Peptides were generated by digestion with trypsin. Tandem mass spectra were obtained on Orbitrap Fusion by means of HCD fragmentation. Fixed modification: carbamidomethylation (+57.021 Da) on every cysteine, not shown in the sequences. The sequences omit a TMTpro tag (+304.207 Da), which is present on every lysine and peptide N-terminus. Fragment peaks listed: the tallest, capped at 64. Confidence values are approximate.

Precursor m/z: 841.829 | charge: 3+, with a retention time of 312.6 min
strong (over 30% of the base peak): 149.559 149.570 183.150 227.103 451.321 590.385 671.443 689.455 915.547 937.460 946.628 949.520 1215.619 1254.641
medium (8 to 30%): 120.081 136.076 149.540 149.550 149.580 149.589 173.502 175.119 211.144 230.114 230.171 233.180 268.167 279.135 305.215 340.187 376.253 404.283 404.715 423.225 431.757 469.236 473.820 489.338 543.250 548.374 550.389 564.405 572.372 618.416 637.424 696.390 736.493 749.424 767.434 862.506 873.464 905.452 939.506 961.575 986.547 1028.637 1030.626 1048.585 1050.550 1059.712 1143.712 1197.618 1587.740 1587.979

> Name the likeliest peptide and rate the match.
VM(ox)QEEIFGPILPIVSVK (0.99)

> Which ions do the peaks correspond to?
- y6, 946.628
- y1, 451.321
- b5, 937.460
- b8, 1254.641
- immonium F, 120.081
- b6, 1050.550
- y4, 736.493
- y3, 637.424
- b7, 1197.618
- y2, 550.389
- b1, 404.283
- b5-CH4SO, 873.464
- y6^2+, 473.820
- int. GPI, 268.167
- b6-CH4SO, 986.547
- intact tag, 305.215
- y7, 1059.712

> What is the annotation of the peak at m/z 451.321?
The peak at m/z 451.321 is assigned to y1, which represents the last residue (K), charge 1+.

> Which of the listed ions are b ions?
b1, b5, b6, b7 and b8.

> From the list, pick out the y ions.
y1, y2, y3, y4, y6 and y7.

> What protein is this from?
Aldehyde dehydrogenase family 3 member A2 (Aldh3a2, P47740), residues 327 to 343; it is shared, with other genes numbering 2.